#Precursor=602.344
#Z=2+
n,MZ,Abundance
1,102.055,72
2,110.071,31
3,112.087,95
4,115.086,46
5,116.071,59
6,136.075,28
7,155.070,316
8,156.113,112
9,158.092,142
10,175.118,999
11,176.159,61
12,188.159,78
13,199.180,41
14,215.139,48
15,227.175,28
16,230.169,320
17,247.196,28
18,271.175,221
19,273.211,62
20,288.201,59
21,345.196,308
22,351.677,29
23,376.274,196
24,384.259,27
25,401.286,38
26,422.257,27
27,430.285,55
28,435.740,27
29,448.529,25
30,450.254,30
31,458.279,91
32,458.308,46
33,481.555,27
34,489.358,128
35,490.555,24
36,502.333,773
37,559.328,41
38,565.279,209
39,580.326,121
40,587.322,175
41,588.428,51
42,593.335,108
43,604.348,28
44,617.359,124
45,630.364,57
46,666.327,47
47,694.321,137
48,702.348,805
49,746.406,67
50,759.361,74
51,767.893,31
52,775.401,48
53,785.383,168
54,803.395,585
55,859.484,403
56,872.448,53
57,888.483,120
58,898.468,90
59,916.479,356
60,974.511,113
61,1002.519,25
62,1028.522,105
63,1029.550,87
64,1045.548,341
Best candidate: (+229.16)-DLEDTLLR, probability 99%
Chemical formula: C49[13C]4H91N12[15N]O18
Backbone bonds with an ion: 7 of 7
Taxon: Nematostella vectensis
Neutral mass: 1202.673 Da
Order not fixed by the main ion series: none
Fragment assignments: imm E (102.055), imm R-NH3 (112.087), y(1)-NH3 (158.092), y(1) (175.118), internal-LL-CO (199.180), internal-TL (215.139), internal-LL (227.175), cleaved tag (230.169), y(2)-NH3 (271.175), y(2) (288.201), b(1) (345.196), y(3)-NH3 (384.259), y(3) (401.286), a(2) (430.285), b(2) (458.279), y(4) (502.333), a(3) (559.328), b(3) (587.322), parent-H2O²⁺ (593.335), y(5) (617.359), b(4) (702.348), y(6) (746.406), a(5) (775.401), b(5)-H2O (785.383), b(5) (803.395), y(7) (859.484), a(6) (888.483), b(6)-H2O (898.468), b(6) (916.479)

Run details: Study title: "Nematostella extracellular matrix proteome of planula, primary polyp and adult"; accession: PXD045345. The sample material stems from Nematostella vectensis. The sample: material: decellularized mesoglea (extracellular matrix). The digesting enzyme was trypsin. Acquired on Q Exactive.